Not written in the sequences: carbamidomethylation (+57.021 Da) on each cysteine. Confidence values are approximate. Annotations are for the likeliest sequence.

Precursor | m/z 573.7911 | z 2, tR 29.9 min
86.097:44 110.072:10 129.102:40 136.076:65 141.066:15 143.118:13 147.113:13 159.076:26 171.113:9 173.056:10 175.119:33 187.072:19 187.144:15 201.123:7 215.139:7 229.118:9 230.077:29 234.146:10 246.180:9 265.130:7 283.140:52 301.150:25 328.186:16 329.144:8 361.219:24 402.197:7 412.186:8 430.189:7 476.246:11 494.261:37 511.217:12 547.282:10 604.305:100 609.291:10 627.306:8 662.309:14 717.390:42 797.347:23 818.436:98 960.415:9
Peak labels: 86.10 is imm L/I | 143.12 is internal-IG-CO | 171.11 is internal-IG | 173.06 is b2 | 175.12 is y1 | 187.14 is internal-TI-CO | 201.12 is internal-VT | 215.14 is internal-TI | 230.08 is b3 | 301.15 is a4 | 329.14 is b4 | 361.22 is y3 | 402.20 is a5 | 412.19 is b5-H2O | 430.19 is b5 | 476.25 is y4 | 547.28 is y5 | 604.31 is y6 | 717.39 is y7 | 818.44 is y8
Best candidate: GDGVTIGADVSR, probability 99%
PTMs: none
Molecular formula: C46H79N15O19
Theoretical neutral mass: 1145.5677 Da
Error: -0.0 ppm
Intensity explained: 56%
Bond coverage: 9 of 11
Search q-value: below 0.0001
Taxon: Frankia alni
Neutral mass: 1145.568 Da
Order not shown by the fragments: G1-D2, V10-S11
Further peaks fit a co-eluting peptide: GEYGMDPYSK, charge 2, m/z 573.74; its peaks: 147.11 is y1 | 187.07 is b2 | 234.15 is y2 | 494.26 is y4 | 609.29 is y5 | 797.35 is y7 | 960.42 is y8

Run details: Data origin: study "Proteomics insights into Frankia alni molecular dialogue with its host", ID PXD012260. The analysed material came from Frankia alni ACN14a. The sample: strain: ACN14a. Enzymatic digestion was performed using trypsin. Mass spectrometer used: Q Exactive.